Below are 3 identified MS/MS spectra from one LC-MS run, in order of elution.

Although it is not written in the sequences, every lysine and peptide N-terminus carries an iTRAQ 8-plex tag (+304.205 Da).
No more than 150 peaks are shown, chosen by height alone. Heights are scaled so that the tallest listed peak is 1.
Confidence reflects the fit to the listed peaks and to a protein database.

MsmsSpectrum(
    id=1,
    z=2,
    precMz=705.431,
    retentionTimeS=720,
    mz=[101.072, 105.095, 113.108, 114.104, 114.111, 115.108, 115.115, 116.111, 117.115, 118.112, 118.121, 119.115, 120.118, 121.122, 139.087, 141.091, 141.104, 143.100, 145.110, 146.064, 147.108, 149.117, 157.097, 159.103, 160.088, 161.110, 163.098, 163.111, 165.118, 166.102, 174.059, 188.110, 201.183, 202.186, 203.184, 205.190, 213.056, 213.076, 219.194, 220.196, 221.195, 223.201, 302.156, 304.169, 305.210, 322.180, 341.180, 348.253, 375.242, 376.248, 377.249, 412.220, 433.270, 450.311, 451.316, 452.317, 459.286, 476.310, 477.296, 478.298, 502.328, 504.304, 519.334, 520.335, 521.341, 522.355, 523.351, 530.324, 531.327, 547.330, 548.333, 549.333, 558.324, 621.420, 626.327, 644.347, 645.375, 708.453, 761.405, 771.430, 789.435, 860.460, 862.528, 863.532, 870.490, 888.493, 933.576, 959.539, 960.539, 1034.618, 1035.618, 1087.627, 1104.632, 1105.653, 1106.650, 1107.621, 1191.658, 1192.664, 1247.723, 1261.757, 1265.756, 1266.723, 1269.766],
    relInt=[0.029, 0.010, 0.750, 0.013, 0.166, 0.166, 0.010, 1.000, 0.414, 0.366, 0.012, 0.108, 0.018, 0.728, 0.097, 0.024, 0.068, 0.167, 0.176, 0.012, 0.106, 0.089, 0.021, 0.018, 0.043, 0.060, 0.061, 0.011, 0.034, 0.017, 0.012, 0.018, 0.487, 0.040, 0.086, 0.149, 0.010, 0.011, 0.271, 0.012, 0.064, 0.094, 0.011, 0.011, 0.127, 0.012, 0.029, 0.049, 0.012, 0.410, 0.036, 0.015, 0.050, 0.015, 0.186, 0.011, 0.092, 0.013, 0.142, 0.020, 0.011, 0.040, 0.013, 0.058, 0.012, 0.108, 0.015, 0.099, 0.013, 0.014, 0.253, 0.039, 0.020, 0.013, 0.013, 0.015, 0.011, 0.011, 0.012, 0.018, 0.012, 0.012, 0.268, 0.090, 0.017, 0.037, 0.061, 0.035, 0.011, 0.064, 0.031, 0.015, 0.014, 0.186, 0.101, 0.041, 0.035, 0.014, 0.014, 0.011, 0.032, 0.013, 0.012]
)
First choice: ATAPGSVAK
Match confidence: high, 99%
Peak identities: 451.32 is y1, 522.36 is y2, 621.42 is y3, 708.45 is y4, 862.53 is y6, 933.58 is y7, 1034.62 is y8, 376.25 is b1, 477.30 is b2, 548.33 is b3, 645.38 is b4, 789.44 is b6, 888.49 is b7, 959.54 is b8, 459.29 is b2-H2O, 530.32 is b3-H2O, 771.43 is b6-H2O, 870.49 is b7-H2O, 348.25 is a1, 520.34 is a3, 341.18 is internal PGSV, 412.22 is internal PGSVA, 305.21 is cleaved tag, 113.11 is reporter ion, 114.10 is reporter ion, 114.11 is reporter ion, 115.11 is reporter ion, 115.12 is reporter ion, 116.11 is reporter ion, 117.12 is reporter ion, 118.11 is reporter ion, 118.12 is reporter ion, 119.12 is reporter ion, 120.12 is reporter ion, 121.12 is reporter ion, 377.25 is b1 13C, 452.32 is y1 13C, 478.30 is b2 13C, 521.34 is a3 13C, 531.33 is b3-H2O 13C, 549.33 is b3 13C, 863.53 is y6 13C, 960.54 is b8 13C, 1035.62 is y8 13C

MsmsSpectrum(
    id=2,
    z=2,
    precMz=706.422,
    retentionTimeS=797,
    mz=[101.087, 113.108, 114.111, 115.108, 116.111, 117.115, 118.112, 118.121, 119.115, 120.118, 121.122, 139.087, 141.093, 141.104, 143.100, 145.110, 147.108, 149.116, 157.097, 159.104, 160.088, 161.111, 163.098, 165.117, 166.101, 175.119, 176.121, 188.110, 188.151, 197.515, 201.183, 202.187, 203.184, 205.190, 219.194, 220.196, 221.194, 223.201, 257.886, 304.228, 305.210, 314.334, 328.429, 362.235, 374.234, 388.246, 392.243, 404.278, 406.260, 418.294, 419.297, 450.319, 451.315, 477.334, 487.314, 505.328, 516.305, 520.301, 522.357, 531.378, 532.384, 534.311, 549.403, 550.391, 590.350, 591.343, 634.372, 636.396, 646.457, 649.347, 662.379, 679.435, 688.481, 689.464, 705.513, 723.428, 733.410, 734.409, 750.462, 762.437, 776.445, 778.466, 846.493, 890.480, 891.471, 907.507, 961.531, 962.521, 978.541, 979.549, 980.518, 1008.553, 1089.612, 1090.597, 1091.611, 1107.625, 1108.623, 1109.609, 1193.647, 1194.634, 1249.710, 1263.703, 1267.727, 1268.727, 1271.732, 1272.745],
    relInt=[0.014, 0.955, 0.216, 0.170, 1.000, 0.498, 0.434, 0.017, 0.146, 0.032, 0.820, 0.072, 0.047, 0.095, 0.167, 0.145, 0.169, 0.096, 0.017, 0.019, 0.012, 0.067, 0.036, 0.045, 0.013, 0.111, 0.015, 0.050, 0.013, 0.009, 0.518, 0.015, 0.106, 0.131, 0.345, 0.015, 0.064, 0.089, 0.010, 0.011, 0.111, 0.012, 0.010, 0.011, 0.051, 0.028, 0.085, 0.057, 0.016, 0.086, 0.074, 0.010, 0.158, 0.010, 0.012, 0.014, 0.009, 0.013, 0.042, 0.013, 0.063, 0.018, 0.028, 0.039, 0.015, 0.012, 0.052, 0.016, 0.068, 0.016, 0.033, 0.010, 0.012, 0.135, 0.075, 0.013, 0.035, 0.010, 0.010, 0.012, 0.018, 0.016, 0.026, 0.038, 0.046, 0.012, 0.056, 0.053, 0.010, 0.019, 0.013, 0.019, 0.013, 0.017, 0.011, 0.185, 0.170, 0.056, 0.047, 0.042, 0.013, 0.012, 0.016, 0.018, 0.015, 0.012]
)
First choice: SLEAANAK
Match confidence: fairly high, 90%
Peak identities: 451.32 is y1, 522.36 is y2, 636.40 is y3, 778.47 is y5, 907.51 is y6, 392.24 is b1, 505.33 is b2, 634.37 is b3, 776.45 is b5, 890.48 is b6, 961.53 is b7, 487.31 is b2-H2O, 477.33 is a2, 305.21 is cleaved tag, 113.11 is reporter ion, 114.11 is reporter ion, 115.11 is reporter ion, 116.11 is reporter ion, 117.12 is reporter ion, 118.11 is reporter ion, 118.12 is reporter ion, 119.12 is reporter ion, 120.12 is reporter ion, 121.12 is reporter ion
Apparently also in the isolation window: TQGAALDK, 2+, precursor 706.42. Ions: 591.34 is b3, 662.38 is b4, 733.41 is b5, 750.46 is y4, 846.49 is b6

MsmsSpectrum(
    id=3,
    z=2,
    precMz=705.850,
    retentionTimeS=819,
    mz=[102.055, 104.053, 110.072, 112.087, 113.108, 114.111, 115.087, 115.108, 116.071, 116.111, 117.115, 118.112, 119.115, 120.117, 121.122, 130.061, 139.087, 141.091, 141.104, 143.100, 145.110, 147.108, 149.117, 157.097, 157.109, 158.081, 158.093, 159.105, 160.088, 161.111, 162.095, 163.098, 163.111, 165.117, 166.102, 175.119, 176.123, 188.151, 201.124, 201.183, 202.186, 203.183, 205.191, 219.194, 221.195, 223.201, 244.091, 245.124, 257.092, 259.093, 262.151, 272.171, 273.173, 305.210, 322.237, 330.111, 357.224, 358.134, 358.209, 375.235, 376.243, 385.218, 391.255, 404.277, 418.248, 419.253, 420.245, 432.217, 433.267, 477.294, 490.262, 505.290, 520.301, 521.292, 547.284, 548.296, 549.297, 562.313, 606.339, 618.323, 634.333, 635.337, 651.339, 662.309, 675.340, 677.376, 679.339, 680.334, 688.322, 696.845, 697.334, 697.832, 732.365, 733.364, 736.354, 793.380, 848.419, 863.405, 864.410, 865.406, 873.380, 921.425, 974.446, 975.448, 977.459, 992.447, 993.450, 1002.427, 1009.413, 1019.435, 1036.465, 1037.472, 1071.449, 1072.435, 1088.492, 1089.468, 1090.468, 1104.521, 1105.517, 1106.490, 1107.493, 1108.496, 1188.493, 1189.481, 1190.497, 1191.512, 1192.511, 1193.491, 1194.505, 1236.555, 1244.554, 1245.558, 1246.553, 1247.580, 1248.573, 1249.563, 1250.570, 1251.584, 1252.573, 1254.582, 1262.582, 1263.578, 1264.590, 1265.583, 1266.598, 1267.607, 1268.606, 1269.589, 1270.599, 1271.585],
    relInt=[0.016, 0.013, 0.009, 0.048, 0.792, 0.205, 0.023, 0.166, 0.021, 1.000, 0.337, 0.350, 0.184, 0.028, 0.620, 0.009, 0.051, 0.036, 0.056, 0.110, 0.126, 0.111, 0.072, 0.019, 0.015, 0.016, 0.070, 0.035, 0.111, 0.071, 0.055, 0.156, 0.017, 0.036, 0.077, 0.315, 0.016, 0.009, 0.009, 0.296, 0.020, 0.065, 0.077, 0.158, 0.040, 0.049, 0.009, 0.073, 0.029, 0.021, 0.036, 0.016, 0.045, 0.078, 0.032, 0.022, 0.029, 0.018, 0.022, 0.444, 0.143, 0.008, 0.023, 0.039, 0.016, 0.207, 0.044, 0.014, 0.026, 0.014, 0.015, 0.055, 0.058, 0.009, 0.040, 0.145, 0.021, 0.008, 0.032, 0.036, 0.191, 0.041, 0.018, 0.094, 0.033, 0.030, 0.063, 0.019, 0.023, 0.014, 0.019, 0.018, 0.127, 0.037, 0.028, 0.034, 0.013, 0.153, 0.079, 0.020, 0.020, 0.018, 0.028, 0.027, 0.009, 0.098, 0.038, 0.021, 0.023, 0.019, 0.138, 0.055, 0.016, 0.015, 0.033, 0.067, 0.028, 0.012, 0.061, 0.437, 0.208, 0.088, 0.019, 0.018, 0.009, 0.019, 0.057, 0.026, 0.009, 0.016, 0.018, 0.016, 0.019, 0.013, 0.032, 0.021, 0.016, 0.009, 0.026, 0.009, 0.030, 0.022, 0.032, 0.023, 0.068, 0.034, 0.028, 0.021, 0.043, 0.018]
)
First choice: NEMGGAGDLSR
Match confidence: high, 99%
Peak identities: 175.12 is y1, 262.15 is y2, 375.24 is y3, 490.26 is y4, 547.28 is y5, 618.32 is y6, 675.34 is y7, 732.37 is y8, 863.41 is y9, 992.45 is y10, 419.25 is b1, 548.30 is b2, 679.34 is b3, 736.35 is b4, 793.38 is b5, 1036.47 is b8, 157.11 is y1-H2O, 158.09 is y1-NH3, 245.12 is y2-NH3, 357.22 is y3-H2O, 358.21 is y3-NH3, 974.45 is y10-H2O, 662.31 is b3-NH3, 1019.44 is b8-NH3, 391.26 is a1, 520.30 is a2, 651.34 is a3, 696.85 is precursor-H2O++, 697.33 is precursor-NH3++, 244.09 is internal AGD, 102.06 is E immonium, 104.05 is M immonium, 112.09 is R-NH3 immonium, 305.21 is cleaved tag, 113.11 is reporter ion, 114.11 is reporter ion, 115.11 is reporter ion, 116.11 is reporter ion, 117.12 is reporter ion, 118.11 is reporter ion, 119.12 is reporter ion, 120.12 is reporter ion, 121.12 is reporter ion, 176.12 is y1 13C, 549.30 is b2 13C, 697.83 is precursor-NH3++ 13C, 733.36 is y8 13C, 864.41 is y9 13C, 865.41 is y9 13C2, 975.45 is y10-H2O 13C, 993.45 is y10 13C, 1037.47 is b8 13C

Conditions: In terms of species, the sample is from Acanthochromis polyacanthus. Conditions of this sample: material: whole brain; time: juvenile, 5 weeks old; extract: protein, tryptic peptides, SCX fractionated; mixed channels: control and elevated CO2 (short-term, long-term, inter-generational) for sensitive and tolerant parental phenotypes. Digestion protease: trypsin. The peptides were measured on Q Exactive HF.